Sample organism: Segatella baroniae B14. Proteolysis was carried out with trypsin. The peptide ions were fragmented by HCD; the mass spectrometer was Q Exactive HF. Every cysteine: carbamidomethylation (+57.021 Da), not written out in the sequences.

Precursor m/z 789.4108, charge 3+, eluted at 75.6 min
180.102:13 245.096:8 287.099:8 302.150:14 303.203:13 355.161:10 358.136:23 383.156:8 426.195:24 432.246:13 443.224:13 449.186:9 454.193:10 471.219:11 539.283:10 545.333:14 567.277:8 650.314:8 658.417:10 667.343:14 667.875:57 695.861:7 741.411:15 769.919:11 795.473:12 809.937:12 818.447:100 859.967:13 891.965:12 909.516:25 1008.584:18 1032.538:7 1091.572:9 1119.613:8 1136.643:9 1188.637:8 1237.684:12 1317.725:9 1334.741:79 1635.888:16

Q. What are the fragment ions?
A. 303.203 y3; 432.246 y4; 545.333 y5; 658.417 y6; 795.473 y7; 909.516 y8; 1008.584 y9; 1136.643 y10; 1237.684 y11; 1334.741 y12; 667.875 y12++; 741.411 y13++; 769.919 y14++; 1635.888 y15; 818.447 y15++; 891.965 y16++; 358.136 b4; 471.219 b5; 1119.613 y10-NH3; 1317.725 y12-NH3; 809.937 y15-NH3++; 859.967 y16-CH4SO++; 454.193 b5-NH3; 567.277 b6-NH3; 667.343 b7-CH4SO; 443.224 a5; 245.096 int(M[Oxidation]P); 287.099 int(GND); 302.150 int(PGF); 449.186 int(M[Oxidation]PGF)

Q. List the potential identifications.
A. AGNDLLM[Oxidation]PGFPTQVNHIIEGVK
Confidence: firm

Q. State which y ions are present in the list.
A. y3, y4, y5, y6, y7, y8, y9, y10, y11, y12, y13, y14, y15 and y16.

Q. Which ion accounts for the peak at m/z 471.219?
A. The identity of the m/z 471.219 peak is b5: the first 5 residues (AGNDL), charge 1+.